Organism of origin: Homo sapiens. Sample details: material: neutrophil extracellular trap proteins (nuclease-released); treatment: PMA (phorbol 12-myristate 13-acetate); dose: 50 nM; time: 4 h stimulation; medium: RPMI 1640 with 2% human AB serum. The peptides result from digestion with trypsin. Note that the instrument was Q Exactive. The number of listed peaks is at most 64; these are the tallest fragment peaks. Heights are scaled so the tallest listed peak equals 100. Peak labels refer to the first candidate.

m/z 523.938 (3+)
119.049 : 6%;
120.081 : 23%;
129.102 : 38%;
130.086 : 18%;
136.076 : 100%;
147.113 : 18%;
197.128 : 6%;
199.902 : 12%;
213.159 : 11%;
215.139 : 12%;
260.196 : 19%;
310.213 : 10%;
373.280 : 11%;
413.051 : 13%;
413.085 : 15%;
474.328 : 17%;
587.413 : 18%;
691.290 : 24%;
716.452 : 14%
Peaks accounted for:
m/z 147.11: y1
m/z 260.20: y2
m/z 373.28: y3
m/z 474.33: y4
m/z 587.41: y5
m/z 716.45: y6
m/z 691.29: b7
m/z 129.10: y1-H2O
m/z 130.09: y1-NH3
m/z 197.13: internal IT-H2O
m/z 215.14: internal IT
m/z 136.08: Imm-Y
Peptide candidates: {"KSDTSGDYEITLLK": "99%"}
Modifications: none | Molecular formula: C68H112N16O26 | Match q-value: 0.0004 | From protein: Annexin A3 (ANXA3, P12429) | Location: 304-317